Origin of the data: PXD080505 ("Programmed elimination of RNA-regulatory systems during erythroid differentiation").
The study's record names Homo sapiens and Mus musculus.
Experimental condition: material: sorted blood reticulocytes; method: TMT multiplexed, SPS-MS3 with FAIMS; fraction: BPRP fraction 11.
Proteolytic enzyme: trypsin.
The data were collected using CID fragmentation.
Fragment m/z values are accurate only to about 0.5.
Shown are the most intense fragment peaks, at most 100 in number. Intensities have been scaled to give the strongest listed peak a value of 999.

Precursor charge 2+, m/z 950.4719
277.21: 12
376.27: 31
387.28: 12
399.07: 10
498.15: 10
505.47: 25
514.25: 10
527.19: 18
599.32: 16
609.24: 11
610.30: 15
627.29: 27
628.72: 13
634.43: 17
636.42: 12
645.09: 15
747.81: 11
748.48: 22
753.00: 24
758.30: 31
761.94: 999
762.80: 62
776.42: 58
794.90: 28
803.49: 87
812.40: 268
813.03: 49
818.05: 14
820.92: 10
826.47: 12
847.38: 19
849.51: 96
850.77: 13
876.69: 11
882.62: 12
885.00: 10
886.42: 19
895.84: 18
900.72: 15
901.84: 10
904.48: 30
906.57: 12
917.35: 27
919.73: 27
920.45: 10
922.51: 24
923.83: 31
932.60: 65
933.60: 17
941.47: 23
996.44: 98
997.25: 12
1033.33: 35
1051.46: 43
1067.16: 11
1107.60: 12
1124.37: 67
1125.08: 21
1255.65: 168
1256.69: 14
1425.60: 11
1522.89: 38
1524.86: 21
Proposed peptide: FETPGIMQFTNEEK(tmt), 99%
Mods: a TMT 6/10/11-plex tag on K14 | Molecular formula: C82[13C]4H131N18[15N]O27S | Calculated mass: 1898.9287 Da | Precursor error: +0.3 ppm | Backbone bonds with an ion: 9 of 13 | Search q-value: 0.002 | Precursor neutral mass: 1898.929 Da | Order not shown by the fragments: F1-E2, P4-I6, N11-E12
Labelled peaks: y1 (376.27), y2 (505.47), y4 (748.48), y5 (849.51), y6 (996.44), y8 (1255.65), y11 (1522.89), y11^2+ (761.94), y12^2+ (812.40), b7 (776.42), b8 (904.48), b9 (1051.46), b13 (1524.86), y11-H2O^2+ (753.00), y12-H2O^2+ (803.49), b6-H2O (627.29), b7-H2O (758.30), b9-H2O (1033.33), prec-H2O^2+ (941.47), y6 13C (997.25), y8 13C (1256.69)